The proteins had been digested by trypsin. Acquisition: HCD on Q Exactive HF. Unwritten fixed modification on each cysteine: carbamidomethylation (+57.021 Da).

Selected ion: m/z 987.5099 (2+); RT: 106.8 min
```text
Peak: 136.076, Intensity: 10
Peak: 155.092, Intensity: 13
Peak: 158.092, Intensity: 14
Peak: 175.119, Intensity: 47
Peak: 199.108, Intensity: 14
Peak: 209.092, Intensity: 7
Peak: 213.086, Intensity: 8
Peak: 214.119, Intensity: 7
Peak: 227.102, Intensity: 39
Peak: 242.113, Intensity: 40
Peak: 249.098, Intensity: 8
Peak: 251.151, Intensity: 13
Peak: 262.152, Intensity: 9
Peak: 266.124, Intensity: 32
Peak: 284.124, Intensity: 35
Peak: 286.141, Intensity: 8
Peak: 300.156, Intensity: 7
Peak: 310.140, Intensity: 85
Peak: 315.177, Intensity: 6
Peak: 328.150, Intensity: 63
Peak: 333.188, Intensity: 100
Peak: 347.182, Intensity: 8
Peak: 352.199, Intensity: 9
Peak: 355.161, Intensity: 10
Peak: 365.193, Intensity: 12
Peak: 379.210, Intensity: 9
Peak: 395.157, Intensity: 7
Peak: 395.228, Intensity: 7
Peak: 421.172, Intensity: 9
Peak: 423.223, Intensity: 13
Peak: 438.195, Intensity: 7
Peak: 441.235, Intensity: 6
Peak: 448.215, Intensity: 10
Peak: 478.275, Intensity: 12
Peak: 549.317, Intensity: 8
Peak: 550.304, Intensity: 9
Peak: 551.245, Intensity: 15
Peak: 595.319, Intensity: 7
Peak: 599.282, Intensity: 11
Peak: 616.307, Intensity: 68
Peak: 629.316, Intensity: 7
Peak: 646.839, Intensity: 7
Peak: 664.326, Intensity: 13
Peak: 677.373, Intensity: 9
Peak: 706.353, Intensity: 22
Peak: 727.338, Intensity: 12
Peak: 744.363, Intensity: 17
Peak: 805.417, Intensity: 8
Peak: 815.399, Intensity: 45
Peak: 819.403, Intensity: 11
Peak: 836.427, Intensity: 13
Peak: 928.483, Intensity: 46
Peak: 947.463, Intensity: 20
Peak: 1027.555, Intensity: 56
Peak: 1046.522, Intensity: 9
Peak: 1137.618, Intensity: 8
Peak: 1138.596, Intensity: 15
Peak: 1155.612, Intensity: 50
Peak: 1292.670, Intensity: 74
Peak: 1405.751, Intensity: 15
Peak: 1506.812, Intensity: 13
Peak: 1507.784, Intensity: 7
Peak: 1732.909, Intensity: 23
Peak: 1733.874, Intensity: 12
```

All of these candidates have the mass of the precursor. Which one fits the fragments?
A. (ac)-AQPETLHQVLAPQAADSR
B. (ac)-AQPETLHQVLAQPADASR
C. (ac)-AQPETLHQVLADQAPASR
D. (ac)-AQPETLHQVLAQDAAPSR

The answer is (ac)-AQPETLHQVLAQPADASR, option B.

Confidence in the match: 0.99
Assignments:
333.19 y3
310.14 int(PET-H2O)
1292.67 y12
616.31 y6
328.15 int(PET)
1027.56 y10
1155.61 y11
175.12 y1
928.48 y9
815.40 y8
242.11 b2
227.10 int(PE)
284.12 int(PAD)
266.12 int(HQ)
1732.91 y16
706.35 int(PETLHQ)
947.46 b8
744.36 y7
551.25 b5-H2O
1138.60 y11-NH3
1405.75 y13
199.11 int(PE-CO)
158.09 y1-NH3
251.15 int(LH)
1506.81 y14
664.33 b6-H2O
365.19 int(HQV)
478.28 int(LHQV)
727.34 y7-NH3
819.40 b7
599.28 y6-NH3
355.16 int(QPE)
448.22 y4
262.15 y2
379.21 int(LHQ)
352.20 int(TLH)
1046.52 b9
214.12 a2
209.09 int(PE-H2O)
646.84 y12++
315.18 y3-H2O
441.24 int(PETL)